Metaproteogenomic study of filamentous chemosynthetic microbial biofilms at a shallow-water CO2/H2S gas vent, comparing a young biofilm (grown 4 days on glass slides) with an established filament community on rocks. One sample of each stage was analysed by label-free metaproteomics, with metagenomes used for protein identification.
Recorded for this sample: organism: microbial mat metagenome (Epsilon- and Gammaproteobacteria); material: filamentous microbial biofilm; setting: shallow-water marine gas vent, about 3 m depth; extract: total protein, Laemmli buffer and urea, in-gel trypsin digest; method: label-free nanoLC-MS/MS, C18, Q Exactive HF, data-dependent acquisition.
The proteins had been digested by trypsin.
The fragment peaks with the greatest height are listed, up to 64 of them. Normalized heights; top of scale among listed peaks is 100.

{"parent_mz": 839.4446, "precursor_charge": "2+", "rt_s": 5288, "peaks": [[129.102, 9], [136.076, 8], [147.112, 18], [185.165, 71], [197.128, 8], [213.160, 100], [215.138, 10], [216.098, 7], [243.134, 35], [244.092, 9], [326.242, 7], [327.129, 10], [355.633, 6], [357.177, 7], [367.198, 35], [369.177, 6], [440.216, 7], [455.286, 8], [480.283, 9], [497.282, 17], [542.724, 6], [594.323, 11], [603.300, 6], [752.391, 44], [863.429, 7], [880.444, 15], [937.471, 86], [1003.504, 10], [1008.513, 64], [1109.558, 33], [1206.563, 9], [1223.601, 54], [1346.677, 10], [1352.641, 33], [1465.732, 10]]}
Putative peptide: LVIENTAGQGTNLGYK [99%]
Elemental formula: C73H120N20O25
Error: +0.8 ppm
Matched intensity: 90%
Bond coverage: 12 of 15
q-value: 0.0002
Residues whose order the peaks leave open: L1-V2, G10-T11, G14-Y15
Interpreted peaks:
m/z 147.11: y1
m/z 367.20: y3
m/z 480.28: y4
m/z 594.32: y5
m/z 752.39: y7
m/z 880.44: y8
m/z 937.47: y9
m/z 1008.51: y10
m/z 1109.56: y11
m/z 1223.60: y12
m/z 1352.64: y13
m/z 1465.73: y14
m/z 213.16: b2
m/z 326.24: b3
m/z 455.29: b4
m/z 129.10: y1-H2O
m/z 863.43: y8-NH3
m/z 1206.56: y12-NH3
m/z 603.30: y12-H2O++
m/z 185.17: a2
m/z 215.14: int IE-CO
m/z 216.10: int NT
m/z 243.13: int IE
m/z 244.09: int EN
m/z 357.18: int IEN
m/z 136.08: Y immonium